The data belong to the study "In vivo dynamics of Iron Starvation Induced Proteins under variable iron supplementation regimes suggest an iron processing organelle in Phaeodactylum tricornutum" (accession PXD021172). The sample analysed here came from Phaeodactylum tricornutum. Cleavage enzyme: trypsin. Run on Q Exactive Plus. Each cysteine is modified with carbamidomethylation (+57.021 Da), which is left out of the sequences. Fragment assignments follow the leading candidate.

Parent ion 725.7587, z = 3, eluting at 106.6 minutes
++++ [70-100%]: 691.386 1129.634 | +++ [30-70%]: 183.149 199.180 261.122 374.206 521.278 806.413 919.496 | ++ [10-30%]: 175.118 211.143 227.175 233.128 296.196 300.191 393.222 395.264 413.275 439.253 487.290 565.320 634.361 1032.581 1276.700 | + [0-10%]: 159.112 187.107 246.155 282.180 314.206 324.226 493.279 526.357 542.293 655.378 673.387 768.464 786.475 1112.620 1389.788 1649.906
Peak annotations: 175.118 is y1 +R, 246.155 is y2 +A, 393.222 is y3 +F, 521.278 is y4 +Q, 634.361 is y5 +L, 691.386 is y6 +G, 806.413 is y7 +D, 919.496 is y8 +L, 1032.581 is y9 +L, 1129.634 is y10 +P, 565.320 is y10++, 1276.700 is y11 +F, 1389.788 is y12 +L, 1649.906 is y14 +PY, 227.175 is b2 +LI, 314.206 is b3 +S, 413.275 is b4 +V, 526.357 is b5 +L, 786.475 is b7 +PY, 296.196 is b3-H2O, 395.264 is b4-H2O, 768.464 is b7-H2O, 199.180 is a2, 159.112 is internal-SV-CO, 183.149 is internal-LP-CO, 187.107 is internal-SV, 211.143 is internal-LP, 233.128 is internal-PY-CO, 261.122 is internal-PY, 282.180 is internal-ISV-H2O, 300.191 is internal-ISV, 324.226 is internal-PLL, 374.206 is internal-LPY, 439.253 is internal-PLLD, 487.290 is internal-LPYL
Candidate: LISVLPYLFPLLDGLQFAR
P(correct): 0.99
Formula: C107H167N23O25; Error: +1.8 ppm; Matched intensity: 96%; Protein's organism: Phaeodactylum tricornutum; Residues the ladder does not order: P6-Y7